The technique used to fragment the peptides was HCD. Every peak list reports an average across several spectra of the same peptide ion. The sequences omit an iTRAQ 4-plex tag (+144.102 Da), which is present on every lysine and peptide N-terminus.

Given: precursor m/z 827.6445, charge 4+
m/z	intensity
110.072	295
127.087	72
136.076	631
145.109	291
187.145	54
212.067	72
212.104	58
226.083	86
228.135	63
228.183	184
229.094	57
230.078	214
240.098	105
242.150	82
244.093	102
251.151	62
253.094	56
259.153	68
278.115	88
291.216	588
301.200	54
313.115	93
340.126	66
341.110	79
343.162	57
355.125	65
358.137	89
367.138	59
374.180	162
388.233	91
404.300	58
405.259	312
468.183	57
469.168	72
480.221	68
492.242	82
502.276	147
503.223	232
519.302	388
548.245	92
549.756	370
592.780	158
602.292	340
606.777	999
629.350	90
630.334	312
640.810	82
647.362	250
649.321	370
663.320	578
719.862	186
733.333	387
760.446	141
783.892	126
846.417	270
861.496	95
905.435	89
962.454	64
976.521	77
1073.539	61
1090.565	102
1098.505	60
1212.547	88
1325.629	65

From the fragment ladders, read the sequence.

For the precursor at m/z 827.6445 in charge state 4+, the neutral mass is 3306.549 Da.

y-ion ladder, read starting at the C-terminus, from H2O plus a proton (19.018):
y1 291.216: +272.198 = K(+144.10)
y2 405.259: +114.043 = N
y3 519.302: +114.043 = N
y4 647.362: +128.060 = Q
y5 760.446: +113.084 = L/I
y6 861.496: +101.050 = T
y7 976.521: +115.025 = D
y8 1090.565: +114.044 = N
From the last y ion up to MH+: 2216.99 = a gap that this step does not resolve

b series from the N-terminal end, starting value H+ (1.007):
b1 259.153: +258.146 = N with the terminal +144.10
b2 374.180: +115.027 = D
b3 503.223: +129.043 = E
b4 602.292: +99.069 = V
b5 733.333: +131.041 = M
b6 846.417: +113.084 = L/I
b8 1098.505: +252.088 = maybe D + H; order not shown
b9 1212.547: +114.042 = N
b10 1325.629: +113.082 = L/I

Joining the ladders at b 1325.629 and y 1090.565: 892.37 = a gap that this step does not resolve

Result: NDEVML[gap 252.088]NL[gap 892.37]NDTLQNNK, incomplete where a mass is shown. Any L could be I.

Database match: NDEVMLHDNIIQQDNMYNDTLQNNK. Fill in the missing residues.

252.088 Da is HD, whose residues add up to 252.086.
892.37 Da is IQQDNMY, whose residues add up to 892.375.
Its calculated mass is 3306.549 Da, and the precursor gives 3306.549.

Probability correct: 0.99
Annotated peaks:
ion	m/z
imm(H)	110.072
imm(Y)	136.076
cleaved tag	145.109
internal NI	228.135
internal NN	229.094
internal DN	230.078
internal IQ	242.150
internal QD	244.093
internal LH	251.151
internal HD	253.094
b1	259.153
internal YN	278.115
y1	291.216
internal DNI	343.162
internal QDN	358.137
internal HDN	367.138
b2	374.180
y2-NH3	388.233
y2	405.259
internal LHDN	480.221
b7++	492.242
y3-NH3	502.276
b3	503.223
y3	519.302
b8++	549.756
b4	602.292
b9++	606.777
y4-H2O	629.350
y4-NH3	630.334
y4	647.362
b10++	663.320
b11++	719.862
b5	733.333
y5	760.446
b12++	783.892
b6	846.417
y6	861.496
b14++	905.435
b15++	962.454
y7	976.521
y8-NH3	1073.539
y8	1090.565
b8	1098.505
b9	1212.547
b10	1325.629